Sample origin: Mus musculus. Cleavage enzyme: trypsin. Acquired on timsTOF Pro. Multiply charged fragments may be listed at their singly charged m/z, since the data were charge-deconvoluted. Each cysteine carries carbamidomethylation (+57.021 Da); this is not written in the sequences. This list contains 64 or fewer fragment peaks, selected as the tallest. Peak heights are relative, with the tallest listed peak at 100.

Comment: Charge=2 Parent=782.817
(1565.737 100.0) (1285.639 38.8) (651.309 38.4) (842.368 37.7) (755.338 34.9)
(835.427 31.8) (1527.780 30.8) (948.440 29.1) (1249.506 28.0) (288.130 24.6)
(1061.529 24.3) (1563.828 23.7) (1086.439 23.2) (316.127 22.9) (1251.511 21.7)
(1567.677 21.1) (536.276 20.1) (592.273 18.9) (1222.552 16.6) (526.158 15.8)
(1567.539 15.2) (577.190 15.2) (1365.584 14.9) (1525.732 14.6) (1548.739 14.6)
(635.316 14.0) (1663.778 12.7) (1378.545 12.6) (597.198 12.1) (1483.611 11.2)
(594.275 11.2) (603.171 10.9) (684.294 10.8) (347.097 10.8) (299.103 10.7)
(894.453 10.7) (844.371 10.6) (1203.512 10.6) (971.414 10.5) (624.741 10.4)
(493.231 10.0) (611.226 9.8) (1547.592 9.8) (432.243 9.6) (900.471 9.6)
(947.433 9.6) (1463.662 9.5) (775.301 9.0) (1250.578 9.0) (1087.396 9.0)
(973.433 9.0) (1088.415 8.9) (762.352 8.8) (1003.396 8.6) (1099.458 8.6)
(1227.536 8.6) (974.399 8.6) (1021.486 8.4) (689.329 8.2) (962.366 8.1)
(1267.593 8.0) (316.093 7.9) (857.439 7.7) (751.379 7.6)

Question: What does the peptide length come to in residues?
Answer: Peptide length = 12 residues.

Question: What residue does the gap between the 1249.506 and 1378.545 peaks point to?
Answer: Here the gap is 129.039, a match for glutamate (E) with its residue mass of 129.043.

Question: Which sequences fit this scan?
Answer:
#1 WEYDESYCDAVK, probability 0.99

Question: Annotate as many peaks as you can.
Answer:
m/z 432.243: y4
m/z 592.273: y5
m/z 755.338: y6
m/z 842.368: y7
m/z 971.414: y8
m/z 1086.439: y9
m/z 1249.506: y10
m/z 1378.545: y11
m/z 316.127: b2
m/z 288.130: a2
m/z 526.158: int. SYCD

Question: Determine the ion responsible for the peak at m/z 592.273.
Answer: For m/z 592.273, the assignment is y5: the last 5 residues (CDAVK), charge 1+.

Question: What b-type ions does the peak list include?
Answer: b2.